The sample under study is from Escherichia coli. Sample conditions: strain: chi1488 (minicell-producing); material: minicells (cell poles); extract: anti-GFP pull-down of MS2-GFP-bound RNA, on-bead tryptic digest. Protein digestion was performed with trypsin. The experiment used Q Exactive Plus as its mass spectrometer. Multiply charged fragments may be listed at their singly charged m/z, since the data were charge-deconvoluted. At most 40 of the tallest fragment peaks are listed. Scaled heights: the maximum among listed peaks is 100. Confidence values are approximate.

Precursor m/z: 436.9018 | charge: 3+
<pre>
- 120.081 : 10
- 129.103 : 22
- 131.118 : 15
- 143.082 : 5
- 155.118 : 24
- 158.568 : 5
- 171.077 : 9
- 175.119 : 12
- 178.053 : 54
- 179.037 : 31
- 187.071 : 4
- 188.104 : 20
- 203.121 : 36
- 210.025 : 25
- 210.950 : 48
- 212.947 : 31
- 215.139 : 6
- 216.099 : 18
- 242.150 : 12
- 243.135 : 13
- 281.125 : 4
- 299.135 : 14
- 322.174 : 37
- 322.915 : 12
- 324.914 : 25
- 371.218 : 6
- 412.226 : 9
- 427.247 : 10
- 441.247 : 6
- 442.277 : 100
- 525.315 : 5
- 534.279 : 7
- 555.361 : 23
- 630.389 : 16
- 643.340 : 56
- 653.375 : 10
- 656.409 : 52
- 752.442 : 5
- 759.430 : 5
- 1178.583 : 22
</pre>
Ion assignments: y4 = 525.315, y5 = 653.375, y6 = 752.442, y7^2+ = 441.247, y9^2+ = 534.279, b2 = 242.150, y1-H2O = 129.103, y10-NH3 = 1178.583
Hits:
1. LQADEVQLHQK, probability 90%
Modifications: none; Elemental formula: C56H93N17O19; Error: +0.2 ppm; Share of listed intensity explained: 11%; Bonds covered: 5 of 10; Protein match: LPS-assembly protein LptD (lptD, Q8XA13); Observed mass: 1307.684 Da; Order not fixed by the main ion series: L1-Q2, A3-D4, L8-K11